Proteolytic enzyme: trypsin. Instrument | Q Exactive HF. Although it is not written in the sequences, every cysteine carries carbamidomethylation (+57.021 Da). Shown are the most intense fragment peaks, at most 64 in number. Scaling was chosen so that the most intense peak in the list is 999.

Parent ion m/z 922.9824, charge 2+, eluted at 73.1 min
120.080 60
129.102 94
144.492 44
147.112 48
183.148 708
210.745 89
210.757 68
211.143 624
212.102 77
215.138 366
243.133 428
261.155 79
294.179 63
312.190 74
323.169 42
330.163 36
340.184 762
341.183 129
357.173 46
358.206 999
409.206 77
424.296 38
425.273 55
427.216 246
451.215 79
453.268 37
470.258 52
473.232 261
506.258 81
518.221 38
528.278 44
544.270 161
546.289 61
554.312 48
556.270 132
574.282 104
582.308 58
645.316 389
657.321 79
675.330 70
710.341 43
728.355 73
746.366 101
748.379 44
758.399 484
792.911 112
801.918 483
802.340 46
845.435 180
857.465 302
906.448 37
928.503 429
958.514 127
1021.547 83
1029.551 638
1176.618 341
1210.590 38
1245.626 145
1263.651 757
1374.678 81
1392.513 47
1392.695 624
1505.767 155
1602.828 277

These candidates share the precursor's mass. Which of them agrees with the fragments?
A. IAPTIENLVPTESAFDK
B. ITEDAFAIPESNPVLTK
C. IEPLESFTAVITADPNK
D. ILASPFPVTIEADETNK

Choice C, IEPLESFTAVITADPNK.

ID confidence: very strong
Annotation: {"147.112": "y1", "261.155": "y2", "358.206": "y3", "473.232": "y4", "544.270": "y5", "645.316": "y6", "758.399": "y7", "857.465": "y8", "928.503": "y9", "1029.551": "y10", "1176.618": "y11", "1263.651": "y12", "1392.695": "y13", "1505.767": "y14", "1602.828": "y15", "801.918": "y15^2+", "243.133": "b2", "340.184": "b3", "453.268": "b4", "582.308": "b5", "129.102": "y1-18", "341.183": "y3-17", "1374.678": "y13-18", "792.911": "y15-18^2+", "215.138": "a2", "312.190": "a3", "425.273": "a4", "554.312": "a5", "183.148": "PL-28 internal", "211.143": "PL internal", "212.102": "PN internal", "330.163": "LES internal", "427.216": "PLES internal", "574.282": "PLESF internal", "675.330": "PLESFT internal", "120.080": "immonium F"}